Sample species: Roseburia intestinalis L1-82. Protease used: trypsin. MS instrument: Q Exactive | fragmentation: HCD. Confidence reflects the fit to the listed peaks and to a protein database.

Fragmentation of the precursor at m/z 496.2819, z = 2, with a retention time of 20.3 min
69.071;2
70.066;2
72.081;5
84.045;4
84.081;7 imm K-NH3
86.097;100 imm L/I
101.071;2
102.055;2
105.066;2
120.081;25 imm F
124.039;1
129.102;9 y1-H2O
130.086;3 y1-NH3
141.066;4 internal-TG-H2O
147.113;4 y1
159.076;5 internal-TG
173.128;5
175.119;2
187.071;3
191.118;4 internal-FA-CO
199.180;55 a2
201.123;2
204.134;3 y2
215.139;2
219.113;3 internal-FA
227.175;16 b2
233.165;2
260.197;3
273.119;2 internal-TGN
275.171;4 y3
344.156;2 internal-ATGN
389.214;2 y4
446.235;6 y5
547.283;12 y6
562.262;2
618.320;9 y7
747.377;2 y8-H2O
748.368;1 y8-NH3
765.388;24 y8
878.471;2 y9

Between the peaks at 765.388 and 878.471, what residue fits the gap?
Peak-to-peak difference 113.083; matches leucine or isoleucine (L/I), residue mass 113.084.

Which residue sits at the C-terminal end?
K = lysine.

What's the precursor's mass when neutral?
990.549 Da, calculated as (m/z − 1.00728) × 2.

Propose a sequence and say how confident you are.
IIFATGNAGK
How sure: confident, 99%
Also possible: none